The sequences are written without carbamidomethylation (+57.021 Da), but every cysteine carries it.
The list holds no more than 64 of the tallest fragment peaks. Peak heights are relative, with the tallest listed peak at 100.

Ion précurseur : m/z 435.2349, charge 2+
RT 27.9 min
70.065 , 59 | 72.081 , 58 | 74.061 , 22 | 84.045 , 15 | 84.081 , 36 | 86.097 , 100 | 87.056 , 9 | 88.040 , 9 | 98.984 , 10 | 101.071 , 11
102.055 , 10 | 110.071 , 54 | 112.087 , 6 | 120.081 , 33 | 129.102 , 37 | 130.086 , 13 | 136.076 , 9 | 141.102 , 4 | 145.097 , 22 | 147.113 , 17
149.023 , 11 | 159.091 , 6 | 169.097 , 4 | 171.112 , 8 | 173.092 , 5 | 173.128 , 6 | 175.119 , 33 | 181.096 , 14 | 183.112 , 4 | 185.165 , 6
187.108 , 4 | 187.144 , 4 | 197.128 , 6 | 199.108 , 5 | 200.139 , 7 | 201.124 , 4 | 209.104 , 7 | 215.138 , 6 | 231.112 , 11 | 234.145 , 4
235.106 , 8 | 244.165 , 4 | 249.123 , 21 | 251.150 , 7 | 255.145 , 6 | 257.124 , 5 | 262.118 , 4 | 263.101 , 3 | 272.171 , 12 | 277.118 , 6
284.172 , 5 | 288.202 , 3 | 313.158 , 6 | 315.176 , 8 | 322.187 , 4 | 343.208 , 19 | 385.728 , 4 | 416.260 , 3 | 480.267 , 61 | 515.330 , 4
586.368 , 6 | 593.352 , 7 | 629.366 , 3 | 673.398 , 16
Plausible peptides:
1. EFIHAPR: 95%
PTMs: none | Calculated monoisotopic mass: 868.4555 Da | Precursor mass error: -0.3 ppm | Explained intensity: 51% | Bonds covered: 5 of 6 | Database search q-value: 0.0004 | Measured neutral mass: 868.455 Da | Stretches of unproven order: E1-F2
Fragment matches: 175.119 y1+, 272.171 y2+, 343.208 y3+, 480.267 y4+, 593.352 y5+, 277.118 b2+, 255.145 y2-NH3+, 102.055 a1+, 249.123 a2+, 141.102 int(AP-CO), 169.097 int(AP), 209.104 int(HA), 251.150 int(IH), 322.187 int(IHA), 70.065 imm P, 84.045 imm E-H2O, 86.097 imm L/I, 110.071 imm H, 112.087 imm R-NH3, 120.081 imm F

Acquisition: Organism of origin: Schistosoma mansoni. Sample conditions: material: male posterior third (back end); time: adult, 45 days after mouse infection; sex: male. Digested with trypsin.